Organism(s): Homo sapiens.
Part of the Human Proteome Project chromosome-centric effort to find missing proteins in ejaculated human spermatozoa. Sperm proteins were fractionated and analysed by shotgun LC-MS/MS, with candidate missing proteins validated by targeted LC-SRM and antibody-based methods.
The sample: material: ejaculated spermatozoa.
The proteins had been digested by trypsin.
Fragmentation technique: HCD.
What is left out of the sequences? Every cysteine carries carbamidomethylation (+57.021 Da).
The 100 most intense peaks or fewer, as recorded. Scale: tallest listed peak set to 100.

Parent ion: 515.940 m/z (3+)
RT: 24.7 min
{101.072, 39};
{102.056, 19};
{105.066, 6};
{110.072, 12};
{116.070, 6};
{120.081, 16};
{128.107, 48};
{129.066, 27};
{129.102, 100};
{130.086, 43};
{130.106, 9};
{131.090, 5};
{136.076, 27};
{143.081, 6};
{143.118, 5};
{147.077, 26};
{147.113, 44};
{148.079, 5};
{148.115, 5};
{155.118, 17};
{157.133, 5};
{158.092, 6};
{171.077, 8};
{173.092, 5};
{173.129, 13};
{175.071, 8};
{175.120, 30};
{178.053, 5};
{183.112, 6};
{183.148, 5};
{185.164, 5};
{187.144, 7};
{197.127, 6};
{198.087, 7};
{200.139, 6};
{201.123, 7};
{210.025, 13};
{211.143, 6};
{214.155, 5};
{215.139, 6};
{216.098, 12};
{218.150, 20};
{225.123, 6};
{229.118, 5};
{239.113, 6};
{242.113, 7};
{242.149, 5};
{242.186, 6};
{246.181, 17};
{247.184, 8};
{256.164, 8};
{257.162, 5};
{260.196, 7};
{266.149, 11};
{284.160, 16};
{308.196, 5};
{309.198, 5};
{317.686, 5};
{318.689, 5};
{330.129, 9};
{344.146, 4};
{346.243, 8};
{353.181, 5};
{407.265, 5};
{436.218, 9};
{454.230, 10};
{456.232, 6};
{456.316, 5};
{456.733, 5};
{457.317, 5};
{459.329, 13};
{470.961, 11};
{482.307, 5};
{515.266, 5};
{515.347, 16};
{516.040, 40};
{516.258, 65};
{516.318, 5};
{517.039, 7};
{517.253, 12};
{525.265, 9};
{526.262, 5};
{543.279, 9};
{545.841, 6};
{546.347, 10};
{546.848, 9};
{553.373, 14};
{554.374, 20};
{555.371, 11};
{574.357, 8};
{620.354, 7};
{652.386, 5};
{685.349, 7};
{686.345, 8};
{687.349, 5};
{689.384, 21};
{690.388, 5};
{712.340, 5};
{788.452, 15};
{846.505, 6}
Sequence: [+42.0106]-LQSTASQVDDLKAK (confidence 0.99)
Modifications: acetylation on the N-terminus; Molecular formula: C65H112N18O25; Calculated monoisotopic mass: 1544.8046 Da; Bonds covered: 9 of 13; Taxon: Homo sapiens; Measured neutral mass: 1544.798 Da; Residues whose order the peaks leave open: L1-Q2, S3-A5, S6-Q7
Interpreted peaks: 101.072 (Imm-Q); 128.107 (a1); 129.102 (y1-H2O); 130.086 (y1-NH3); 130.106 (y1-H2O isotope); 131.090 (y1-NH3 isotope); 147.113 (y1); 148.115 (y1 isotope); 200.139 (y2-H2O); 201.123 (y2-NH3); 218.150 (y2); 256.164 (a2); 266.149 (b2-H2O); 284.160 (b2); 330.129 (int VDD); 344.146 (int DDL); 346.243 (y3); 353.181 (b3-H2O); 454.230 (b4-H2O); 459.329 (y4); 525.265 (b5-H2O); 543.279 (b5); 574.357 (y5); 689.384 (y6); 690.388 (y6 isotope); 788.452 (y7)